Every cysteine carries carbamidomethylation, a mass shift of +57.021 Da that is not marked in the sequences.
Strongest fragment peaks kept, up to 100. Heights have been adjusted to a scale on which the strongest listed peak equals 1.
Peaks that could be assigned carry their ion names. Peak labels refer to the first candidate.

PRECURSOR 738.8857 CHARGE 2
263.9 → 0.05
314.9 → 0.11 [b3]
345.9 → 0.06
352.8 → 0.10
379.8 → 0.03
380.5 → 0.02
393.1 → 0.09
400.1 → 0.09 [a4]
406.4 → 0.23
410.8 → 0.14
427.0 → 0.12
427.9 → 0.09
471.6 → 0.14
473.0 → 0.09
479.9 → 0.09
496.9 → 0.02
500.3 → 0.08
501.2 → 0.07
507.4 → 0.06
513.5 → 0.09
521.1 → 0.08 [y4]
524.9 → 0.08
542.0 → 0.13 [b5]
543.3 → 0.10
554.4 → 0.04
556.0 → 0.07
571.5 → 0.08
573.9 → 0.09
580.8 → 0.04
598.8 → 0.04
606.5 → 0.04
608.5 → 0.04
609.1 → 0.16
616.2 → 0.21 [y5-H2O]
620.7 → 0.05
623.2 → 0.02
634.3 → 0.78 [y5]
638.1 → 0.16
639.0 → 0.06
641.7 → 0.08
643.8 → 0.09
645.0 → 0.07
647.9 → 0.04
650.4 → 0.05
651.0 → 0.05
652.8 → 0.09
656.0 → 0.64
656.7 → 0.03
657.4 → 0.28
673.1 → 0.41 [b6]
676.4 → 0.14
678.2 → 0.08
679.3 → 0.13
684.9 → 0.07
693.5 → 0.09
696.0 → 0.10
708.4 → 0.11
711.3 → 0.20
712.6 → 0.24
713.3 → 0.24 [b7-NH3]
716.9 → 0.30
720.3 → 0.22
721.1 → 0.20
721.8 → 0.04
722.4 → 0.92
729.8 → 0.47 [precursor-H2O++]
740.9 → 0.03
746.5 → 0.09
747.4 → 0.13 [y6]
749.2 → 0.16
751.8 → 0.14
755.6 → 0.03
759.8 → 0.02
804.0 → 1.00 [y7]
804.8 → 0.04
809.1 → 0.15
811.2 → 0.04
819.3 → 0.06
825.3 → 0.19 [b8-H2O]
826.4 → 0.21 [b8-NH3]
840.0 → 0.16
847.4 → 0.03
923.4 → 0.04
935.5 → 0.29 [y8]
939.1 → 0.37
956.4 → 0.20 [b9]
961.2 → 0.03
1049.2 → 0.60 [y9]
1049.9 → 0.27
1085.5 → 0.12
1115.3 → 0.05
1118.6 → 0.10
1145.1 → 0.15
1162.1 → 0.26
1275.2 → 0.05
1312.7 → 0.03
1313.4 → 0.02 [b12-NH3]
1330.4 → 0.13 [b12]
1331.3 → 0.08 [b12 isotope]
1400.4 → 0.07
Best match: SNLLNMGILDCVK, probability 99%
Modified residues: only the fixed ones; Monoisotopic mass: 1475.7476 Da; Precursor mass error: +6.2 ppm; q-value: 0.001; From protein: Alpha-1,4 glucan phosphorylase (C8U37_105122, A0A2T5IN29); Organism: Trichococcus patagoniensis; Observed mass: 1475.757 Da; Stretches of unproven order: S1-L3, D10-V12

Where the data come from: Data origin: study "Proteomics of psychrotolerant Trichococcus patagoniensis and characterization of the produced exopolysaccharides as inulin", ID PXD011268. The specimen is from Trichococcus patagoniensis. The study examines cold adaptation in the psychrotolerant bacterium Trichococcus patagoniensis, which grows best at 30 °C but can grow below 0 °C and produces exopolysaccharide in the cold. Proteomes of cells grown at 0 °C and 30 °C were compared in quadruplicate cultures. Each sample was split into 4 gel slices, and the exopolysaccharide was characterised. Sample conditions: strain: DSM 18806T; material: cells; treatment: growth at 0 °C; extract: French press lysate, in-gel tryptic digest; fraction: gel slice a. The protease here was trypsin. Instrument: LTQ Orbitrap (fragmentation by CID). Low-resolution MS/MS; allow 0.5 m/z on fragment masses.